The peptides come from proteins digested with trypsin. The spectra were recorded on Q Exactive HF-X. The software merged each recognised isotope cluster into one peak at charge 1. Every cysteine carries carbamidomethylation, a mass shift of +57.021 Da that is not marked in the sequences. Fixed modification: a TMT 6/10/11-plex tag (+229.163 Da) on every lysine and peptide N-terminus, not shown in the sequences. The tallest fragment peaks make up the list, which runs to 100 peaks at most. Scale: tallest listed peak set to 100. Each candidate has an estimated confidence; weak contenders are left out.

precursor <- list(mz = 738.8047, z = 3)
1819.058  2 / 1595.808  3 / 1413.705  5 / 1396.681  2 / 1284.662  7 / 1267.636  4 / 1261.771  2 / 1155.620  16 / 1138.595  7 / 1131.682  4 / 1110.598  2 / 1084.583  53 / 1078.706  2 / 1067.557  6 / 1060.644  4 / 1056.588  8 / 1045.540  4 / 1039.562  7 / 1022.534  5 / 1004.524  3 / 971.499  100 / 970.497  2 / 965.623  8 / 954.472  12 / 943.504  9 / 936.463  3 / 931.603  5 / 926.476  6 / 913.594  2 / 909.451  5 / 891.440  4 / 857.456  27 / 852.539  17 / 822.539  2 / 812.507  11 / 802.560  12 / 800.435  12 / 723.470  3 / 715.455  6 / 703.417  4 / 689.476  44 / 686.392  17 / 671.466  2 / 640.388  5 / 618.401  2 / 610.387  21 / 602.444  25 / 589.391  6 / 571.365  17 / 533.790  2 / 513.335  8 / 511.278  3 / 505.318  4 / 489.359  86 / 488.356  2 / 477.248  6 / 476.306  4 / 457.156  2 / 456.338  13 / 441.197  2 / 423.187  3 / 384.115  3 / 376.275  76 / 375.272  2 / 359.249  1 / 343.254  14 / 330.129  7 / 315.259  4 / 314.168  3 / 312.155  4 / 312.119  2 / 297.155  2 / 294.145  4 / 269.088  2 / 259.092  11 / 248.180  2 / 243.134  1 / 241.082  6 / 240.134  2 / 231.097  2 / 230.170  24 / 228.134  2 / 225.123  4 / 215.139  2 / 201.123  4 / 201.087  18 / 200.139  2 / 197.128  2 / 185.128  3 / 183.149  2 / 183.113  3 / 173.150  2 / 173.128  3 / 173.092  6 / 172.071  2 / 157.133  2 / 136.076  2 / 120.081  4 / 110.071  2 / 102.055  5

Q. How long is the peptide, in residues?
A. It contains 16 residues.

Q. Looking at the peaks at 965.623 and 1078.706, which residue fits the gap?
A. Spacing 113.083 -> leucine or isoleucine (L/I), residue mass 113.084.

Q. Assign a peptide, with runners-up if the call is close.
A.
  IPAEVLILNSIVLPHK - 99%

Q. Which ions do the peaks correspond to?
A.
376.275 y1 +K
513.335 y2 +H
610.387 y3 +P
723.470 y4 +L
822.539 y5 +V
343.254 b1 +I
640.388 b4 +PAE
852.539 b6 +VL
965.623 b7 +I
1078.706 b8 +L
359.249 y1-NH3
1261.771 b10-H2O
315.259 a1
102.055 imm(E)
110.071 imm(H)
230.170 cleaved tag